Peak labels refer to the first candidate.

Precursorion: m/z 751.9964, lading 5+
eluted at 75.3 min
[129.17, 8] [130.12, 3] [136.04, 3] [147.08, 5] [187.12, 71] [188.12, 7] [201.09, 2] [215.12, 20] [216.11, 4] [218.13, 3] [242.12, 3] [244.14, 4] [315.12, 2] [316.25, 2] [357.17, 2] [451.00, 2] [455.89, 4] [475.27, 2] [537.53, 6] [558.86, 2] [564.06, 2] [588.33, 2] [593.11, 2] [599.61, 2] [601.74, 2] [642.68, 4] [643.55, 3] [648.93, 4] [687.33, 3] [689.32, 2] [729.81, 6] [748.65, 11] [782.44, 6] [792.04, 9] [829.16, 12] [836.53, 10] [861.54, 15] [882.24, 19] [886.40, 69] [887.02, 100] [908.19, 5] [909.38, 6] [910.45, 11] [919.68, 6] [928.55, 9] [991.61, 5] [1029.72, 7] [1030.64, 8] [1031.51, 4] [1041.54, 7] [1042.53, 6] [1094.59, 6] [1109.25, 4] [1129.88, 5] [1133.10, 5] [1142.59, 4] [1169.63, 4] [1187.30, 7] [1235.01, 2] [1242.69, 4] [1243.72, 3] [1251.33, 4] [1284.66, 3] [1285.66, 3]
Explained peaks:
mz,ion
147.08,y1
218.13,y2
475.27,y5
588.33,y6
782.44,y8
910.45,y9
455.89,y9 2+
908.19,y16 2+
1187.30,y21 2+
792.04,y21 3+
1251.33,y22 2+
215.12,b2
316.25,b3
1142.59,b10
129.17,y1-H2O
201.09,y2-NH3
187.12,a2
886.40,a8
748.65,prec-H2O 5+
136.04,imm(Y)
Peptide call: TITVTRLEDLLQDAQDEKEQLNEYKGHLSGLAK, secure
PTMs: none; Calculated monoisotopic mass: 3754.9377 Da; Precursor error: +2.1 ppm; Share of listed intensity explained: 44%; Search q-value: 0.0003; Neutral mass: 3754.946 Da

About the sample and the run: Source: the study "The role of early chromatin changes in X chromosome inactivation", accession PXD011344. The sample is from Mus musculus. Digest: trypsin. Setup: Orbitrap Fusion, HCD. Fragment masses are of low resolution, good to about 0.5 m/z.